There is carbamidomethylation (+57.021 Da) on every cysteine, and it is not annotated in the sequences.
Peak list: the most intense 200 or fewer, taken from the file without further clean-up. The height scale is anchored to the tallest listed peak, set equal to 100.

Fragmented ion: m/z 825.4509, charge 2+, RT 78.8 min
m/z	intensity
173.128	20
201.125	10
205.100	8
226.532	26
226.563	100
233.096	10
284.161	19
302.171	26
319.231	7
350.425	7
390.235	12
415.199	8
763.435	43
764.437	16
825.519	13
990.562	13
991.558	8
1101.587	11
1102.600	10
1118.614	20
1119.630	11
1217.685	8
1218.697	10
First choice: SITMVQNLPYLTAAK (99%)
Mods: none
Chemical formula: C74H124N18O22S
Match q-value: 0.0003
Peak identities: 173.128 [a2], 201.125 [b2], 205.100 [internal TM-CO], 233.096 [internal TM], 284.161 [b3-H2O], 302.171 [b3], 390.235 [y4], 415.199 [b4-H2O], 763.435 [y7], 764.437 [y7 13C], 990.562 [y9], 991.558 [y9 13C], 1101.587 [y10-NH3], 1118.614 [y10], 1217.685 [y11], 1218.697 [y11 13C]

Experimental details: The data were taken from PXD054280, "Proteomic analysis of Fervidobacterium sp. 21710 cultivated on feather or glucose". The study asks which enzymes the thermophilic anaerobic bacterium Fervidobacterium sp. 21710 uses to degrade chicken feather keratin. Cells were grown with feather or glucose as sole carbon source, and both the cellular proteome and the exoproteome were analysed by label-free shotgun proteomics and compared between feather and glucose cultures. Experimental condition: organism: Fervidobacterium sp; strain: DSM 21710; genome: CP126500. The protease used was trypsin. For these measurements the instrument was Orbitrap Exploris 480.